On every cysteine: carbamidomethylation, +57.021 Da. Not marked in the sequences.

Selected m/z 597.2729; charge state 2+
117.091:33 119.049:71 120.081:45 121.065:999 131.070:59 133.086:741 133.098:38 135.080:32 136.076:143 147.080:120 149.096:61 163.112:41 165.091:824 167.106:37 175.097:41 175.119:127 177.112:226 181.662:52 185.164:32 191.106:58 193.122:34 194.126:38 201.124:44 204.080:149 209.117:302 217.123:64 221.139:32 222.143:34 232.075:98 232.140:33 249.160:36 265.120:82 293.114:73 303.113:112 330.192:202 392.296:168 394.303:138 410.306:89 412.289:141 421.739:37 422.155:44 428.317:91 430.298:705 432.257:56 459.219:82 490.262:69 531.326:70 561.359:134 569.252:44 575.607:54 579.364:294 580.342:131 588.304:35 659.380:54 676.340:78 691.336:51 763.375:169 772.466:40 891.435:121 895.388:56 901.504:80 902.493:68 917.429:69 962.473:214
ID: CAAQSWSLDR (strong)
Calculated monoisotopic mass: 1192.5295 Da | Intensity explained: 13% | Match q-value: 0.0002 | Protein: Probable diacyglycerol O-acyltransferase tgs2 (tgs2, P9WKC7) | Position in protein: 237-246 | Precursor neutral mass: 1192.531 Da | Residues whose order the peaks leave open: C1-A2, S7-D9
Fragment assignments:
- 175.12: y1+
- 490.26: y4+
- 676.34: y5+
- 763.38: y6+
- 891.44: y7+
- 962.47: y8+
- 232.08: b2+
- 303.11: b3+
- 204.08: a2+

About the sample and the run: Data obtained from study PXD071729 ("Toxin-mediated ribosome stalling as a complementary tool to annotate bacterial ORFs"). Taxonomy: Mycobacterium tuberculosis H37Rv. Proteins were subjected to digestion with trypsin. Data acquired on Orbitrap Eclipse.